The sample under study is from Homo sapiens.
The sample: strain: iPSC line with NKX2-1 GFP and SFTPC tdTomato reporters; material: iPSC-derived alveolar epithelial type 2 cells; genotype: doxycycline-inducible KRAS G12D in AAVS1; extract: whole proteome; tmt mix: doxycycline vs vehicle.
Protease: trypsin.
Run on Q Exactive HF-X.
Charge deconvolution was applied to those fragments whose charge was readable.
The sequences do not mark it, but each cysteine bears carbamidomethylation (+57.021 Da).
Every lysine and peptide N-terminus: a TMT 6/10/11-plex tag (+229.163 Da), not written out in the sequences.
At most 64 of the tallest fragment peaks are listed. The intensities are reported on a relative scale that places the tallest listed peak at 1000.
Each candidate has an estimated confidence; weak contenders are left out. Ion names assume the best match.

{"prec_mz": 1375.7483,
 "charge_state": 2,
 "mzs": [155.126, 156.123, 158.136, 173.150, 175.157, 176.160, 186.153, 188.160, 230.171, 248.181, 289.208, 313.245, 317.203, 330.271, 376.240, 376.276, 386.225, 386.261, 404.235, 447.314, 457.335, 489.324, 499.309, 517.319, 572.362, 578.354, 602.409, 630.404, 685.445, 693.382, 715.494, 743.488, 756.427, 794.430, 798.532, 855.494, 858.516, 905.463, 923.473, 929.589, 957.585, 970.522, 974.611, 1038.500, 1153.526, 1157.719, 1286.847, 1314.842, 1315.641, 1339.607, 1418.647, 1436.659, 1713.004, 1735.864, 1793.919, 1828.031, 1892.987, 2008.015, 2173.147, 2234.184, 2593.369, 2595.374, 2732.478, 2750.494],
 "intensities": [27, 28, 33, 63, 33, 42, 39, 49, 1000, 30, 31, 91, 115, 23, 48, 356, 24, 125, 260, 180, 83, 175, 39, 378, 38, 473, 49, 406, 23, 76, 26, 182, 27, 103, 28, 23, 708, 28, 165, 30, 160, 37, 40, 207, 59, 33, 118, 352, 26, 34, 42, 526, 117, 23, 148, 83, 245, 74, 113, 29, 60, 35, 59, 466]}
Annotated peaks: 376.276 y1, 447.314 y2, 578.354 y3, 693.382 y4, 794.430 y5, 923.473 y6, 1038.500 y7, 1153.526 y8, 1339.607 y9, 1436.659 y10, 1793.919 y11, 1892.987 y12, 2008.015 y13, 2234.184 y15, 317.203 b1, 404.235 b2, 517.319 b3, 630.404 b4, 743.488 b5, 858.516 b6, 957.585 b7, 1314.842 b8, 1713.004 b11, 1828.031 b12, 2173.147 b15, 905.463 y6-H2O, 1418.647 y10-H2O, 386.225 b2-H2O, 499.309 b3-H2O, 970.522 b13-NH3++, 289.208 a1, 376.240 a2, 489.324 a3, 602.409 a4, 715.494 a5, 929.589 a7, 1286.847 a8, 2750.494 parent, 457.335 internal-VK, 572.362 internal-DVK, 685.445 internal-LDVK, 756.427 internal-KPWD, 230.171 tag ion
Possible identities:
  SSILLDVKPWDDETDMAK	secure
Chemical formula: C114[13C]12H203N24[15N]3O38S
Calculated mass: 2749.4817 Da
Explained intensity: 90%
Bonds covered: 17 of 17
From protein: Elongation factor 1-beta (EEF1B2, P24534)
Order not shown by the fragments: none